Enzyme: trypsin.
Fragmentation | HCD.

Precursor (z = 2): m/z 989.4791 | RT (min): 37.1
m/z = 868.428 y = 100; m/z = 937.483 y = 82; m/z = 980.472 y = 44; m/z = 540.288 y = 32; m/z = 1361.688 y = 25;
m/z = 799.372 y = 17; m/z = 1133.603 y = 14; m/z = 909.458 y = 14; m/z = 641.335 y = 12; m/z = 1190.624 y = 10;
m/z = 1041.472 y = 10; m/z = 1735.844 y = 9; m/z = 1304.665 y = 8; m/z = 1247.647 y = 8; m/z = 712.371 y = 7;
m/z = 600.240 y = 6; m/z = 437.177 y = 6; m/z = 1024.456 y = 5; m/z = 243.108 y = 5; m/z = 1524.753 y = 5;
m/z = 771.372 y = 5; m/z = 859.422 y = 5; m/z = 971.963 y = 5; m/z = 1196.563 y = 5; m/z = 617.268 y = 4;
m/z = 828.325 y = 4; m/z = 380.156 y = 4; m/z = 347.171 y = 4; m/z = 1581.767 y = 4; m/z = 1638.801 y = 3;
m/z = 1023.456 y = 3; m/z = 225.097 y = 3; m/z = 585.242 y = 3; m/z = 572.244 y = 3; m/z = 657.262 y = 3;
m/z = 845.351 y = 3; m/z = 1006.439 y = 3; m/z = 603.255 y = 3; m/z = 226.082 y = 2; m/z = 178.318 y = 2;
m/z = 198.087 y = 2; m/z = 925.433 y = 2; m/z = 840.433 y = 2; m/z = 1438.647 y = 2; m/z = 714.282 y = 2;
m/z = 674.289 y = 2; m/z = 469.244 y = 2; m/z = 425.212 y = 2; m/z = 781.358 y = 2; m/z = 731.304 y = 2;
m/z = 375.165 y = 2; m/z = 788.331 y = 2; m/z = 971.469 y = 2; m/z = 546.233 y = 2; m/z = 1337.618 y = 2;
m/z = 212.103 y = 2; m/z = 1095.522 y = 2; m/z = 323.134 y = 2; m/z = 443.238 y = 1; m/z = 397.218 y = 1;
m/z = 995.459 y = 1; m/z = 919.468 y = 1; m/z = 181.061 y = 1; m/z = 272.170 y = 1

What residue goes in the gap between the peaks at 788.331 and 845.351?
The residue matching the gap of 57.020 is glycine (G), residue mass 57.021.

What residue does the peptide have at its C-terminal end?
R, arginine.

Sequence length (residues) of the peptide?
Residue count: 22.

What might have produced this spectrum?
1. QNPGGYGGGGPVPQATPGGGPR (near certain)

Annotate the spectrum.
ion	m/z
y20^2+	868.428
y10	937.483
precursor-H2O^2+	980.472
y6	540.288
y16	1361.688
y12	1133.603
y7	641.335
y13	1190.624
b12	1041.472
y20	1735.844
y15	1304.665
y14	1247.647
y8	712.371
b6-NH3	600.240
b5-NH3	437.177
b2	243.108
y17	1524.753
y20-H2O^2+	859.422
b6	617.268
b10-NH3	828.325
b4-NH3	380.156
y18	1581.767
y19	1638.801
b12-H2O	1023.456
b2-H2O	225.097
b7-NH3	657.262
b10	845.351
b2-NH3	226.082
y9	840.433
b8-NH3	714.282
b7	674.289
b8	731.304
int(PGGY)	375.165
b9	788.331
b15	1337.618
int(NP)	212.103
b3-NH3	323.134
y5	443.238
y10-H2O	919.468
y2	272.170

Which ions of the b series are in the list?
b2, b6, b7, b8, b9, b10, b12 and b15.